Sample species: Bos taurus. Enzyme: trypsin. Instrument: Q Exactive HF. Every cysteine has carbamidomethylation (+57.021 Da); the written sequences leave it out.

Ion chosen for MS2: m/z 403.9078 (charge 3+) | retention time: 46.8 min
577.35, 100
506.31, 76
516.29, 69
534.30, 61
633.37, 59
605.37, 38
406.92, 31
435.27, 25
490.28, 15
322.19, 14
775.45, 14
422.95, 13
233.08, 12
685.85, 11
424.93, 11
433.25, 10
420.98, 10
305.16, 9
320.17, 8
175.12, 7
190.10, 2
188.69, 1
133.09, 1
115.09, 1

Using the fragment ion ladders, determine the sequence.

The precursor ion at m/z 403.9078 carries charge 3+, so its neutral mass is 1208.702 Da.

Reading from the C-terminal end, the y series starts at water plus a proton (19.018):
y1 175.12: +156.10 = R
y2 322.19: +147.07 = F
y3 435.27: +113.08 = L/I
y4 506.31: +71.04 = A
y5 577.35: +71.04 = A
From the last y ion up to MH+: 632.36 = an unresolved gap

The b series is read from the N-terminus and starts from a proton (1.007):
b2 320.17: +319.16 = a gap that fits R + Y (order open)
b3 433.25: +113.08 = L/I
b4 534.30: +101.05 = T
b5 633.37: +99.07 = V
b7 775.45: +142.08 = maybe A + A
Beyond the last b ion, up to the whole peptide (MH+, less water): 416.25 = an unresolved gap

Sequence with mass gaps: {319.16}LTVAALFR. Any L could be I.

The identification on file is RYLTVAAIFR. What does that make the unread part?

RY accounts for the 319.16 gap (calc. 319.164).
Peptide mass: 1208.703 Da (calculated).

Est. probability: 0.99
What each peak is:
- 175.12: y1
- 305.16: y2-NH3
- 320.17: b2
- 322.19: y2
- 433.25: b3
- 435.27: y3
- 506.31: y4
- 516.29: b4-H2O
- 534.30: b4
- 577.35: y5
- 605.37: a5
- 633.37: b5
- 775.45: b7